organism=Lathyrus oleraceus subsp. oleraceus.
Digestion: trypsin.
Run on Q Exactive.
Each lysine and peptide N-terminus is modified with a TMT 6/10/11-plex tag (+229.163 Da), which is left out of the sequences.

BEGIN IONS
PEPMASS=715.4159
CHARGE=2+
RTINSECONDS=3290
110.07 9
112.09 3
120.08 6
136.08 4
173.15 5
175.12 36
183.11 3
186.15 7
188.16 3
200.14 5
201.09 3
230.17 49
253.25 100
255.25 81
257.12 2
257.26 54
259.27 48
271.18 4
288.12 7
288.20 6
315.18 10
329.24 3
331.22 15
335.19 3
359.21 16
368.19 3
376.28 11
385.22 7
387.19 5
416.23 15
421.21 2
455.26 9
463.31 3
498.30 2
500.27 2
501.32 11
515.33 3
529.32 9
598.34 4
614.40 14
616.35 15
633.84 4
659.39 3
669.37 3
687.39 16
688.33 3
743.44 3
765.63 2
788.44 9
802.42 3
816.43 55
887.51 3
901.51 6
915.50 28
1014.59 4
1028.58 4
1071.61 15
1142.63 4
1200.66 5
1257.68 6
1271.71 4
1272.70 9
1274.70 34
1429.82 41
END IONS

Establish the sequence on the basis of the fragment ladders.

The precursor, m/z 715.4159 with charge state 2+, has neutral mass 1428.817 Da.

y series, read from the C-terminus, starting from water plus a proton (19.018):
y1 175.12: +156.10 = R
y2 288.20: +113.08 = L/I
y4 515.33: +227.13 = perhaps A + R, or L/I + N, or Q + V (order unknown)
y5 614.40: +99.07 = V
y6 743.44: +129.04 = E
y8 901.51: +158.07 = perhaps A + S, or G + T (order unknown)
y9 1014.59: +113.08 = L/I
y10 1071.61: +57.02 = G
How far from the last y ion to MH+? 358.21 = E with the terminal +229.16

The b ladder begins at 1.007 (a proton) and is read from the N-terminus:
b1 359.21: +358.20 = E with the terminal +229.16
b2 416.23: +57.02 = G
b3 529.32: +113.09 = L/I
b4 616.35: +87.03 = S
b5 687.39: +71.04 = A
b6 816.43: +129.04 = E
b7 915.50: +99.07 = V
b8 1028.58: +113.08 = L/I
b9 1142.63: +114.05 = N
MH+ minus water minus the last b ion: 269.18 = perhaps L/I + R (order unknown)

Assigned peptide EGISAEVINLR, theoretical mass 1428.814 Da. The steps do not tell L from I, so the letters chosen there are not shown by the ladders.

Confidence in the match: very strong
Annotated peaks: immonium R-NH3 = 112.09, y1 = 175.12, tag ion = 230.17, y2-NH3 = 271.18, internal SAE = 288.12, y2 = 288.20, a1 = 331.22, b1 = 359.21, y3-NH3 = 385.22, internal SAEV = 387.19, b2 = 416.23, y4-NH3 = 498.30, a3 = 501.32, y4 = 515.33, b3 = 529.32, b4-H2O = 598.34, y5 = 614.40, b4 = 616.35, a5 = 659.39, b5-H2O = 669.37, b5 = 687.39, y6 = 743.44, a6 = 788.44, b6 = 816.43, a7 = 887.51, y8 = 901.51, b7 = 915.50, y9 = 1014.59, b8 = 1028.58, y10 = 1071.61, b9 = 1142.63, prec = 1429.82